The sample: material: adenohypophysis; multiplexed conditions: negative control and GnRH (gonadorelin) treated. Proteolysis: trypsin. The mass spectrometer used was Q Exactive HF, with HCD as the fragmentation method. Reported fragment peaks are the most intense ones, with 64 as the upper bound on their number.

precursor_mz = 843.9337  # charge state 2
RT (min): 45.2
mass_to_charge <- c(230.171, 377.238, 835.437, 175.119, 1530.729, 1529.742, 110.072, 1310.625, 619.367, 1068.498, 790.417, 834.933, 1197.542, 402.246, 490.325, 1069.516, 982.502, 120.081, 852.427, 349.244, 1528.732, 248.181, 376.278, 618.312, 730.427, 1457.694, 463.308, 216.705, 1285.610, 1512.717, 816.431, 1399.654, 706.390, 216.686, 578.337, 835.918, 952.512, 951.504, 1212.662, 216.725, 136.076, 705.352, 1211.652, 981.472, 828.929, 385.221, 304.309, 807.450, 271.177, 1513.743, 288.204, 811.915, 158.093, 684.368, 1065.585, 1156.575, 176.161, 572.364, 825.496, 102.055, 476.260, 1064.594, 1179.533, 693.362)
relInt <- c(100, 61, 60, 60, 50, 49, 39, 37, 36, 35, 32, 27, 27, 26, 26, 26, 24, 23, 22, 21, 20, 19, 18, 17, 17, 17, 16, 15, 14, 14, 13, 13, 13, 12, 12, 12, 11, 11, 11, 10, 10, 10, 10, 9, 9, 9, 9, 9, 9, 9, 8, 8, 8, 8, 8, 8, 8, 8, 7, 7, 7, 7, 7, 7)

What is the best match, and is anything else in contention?
[+229.1629]-FLESEFSSENLR
ID confidence: almost certain

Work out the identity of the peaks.
102.055 (imm. E) | 120.081 (imm. F) | 158.093 (y1-NH3) | 175.119 (y1) | 230.171 (intact tag) | 271.177 (y2-NH3) | 288.204 (y2) | 349.244 (a1) | 377.238 (b1) | 385.221 (y3-NH3) | 402.246 (y3) | 490.325 (b2) | 618.312 (y5) | 619.367 (b3) | 705.352 (y6) | 706.390 (b4) | 807.450 (a5) | 834.933 (p-H2O(2+)) | 835.437 (b5) | 852.427 (y7) | 981.472 (y8) | 982.502 (b6) | 1068.498 (y9) | 1156.575 (b8) | 1179.533 (y10-H2O) | 1197.542 (y10) | 1285.610 (b9) | 1310.625 (y11) | 1399.654 (b10) | 1512.717 (b11)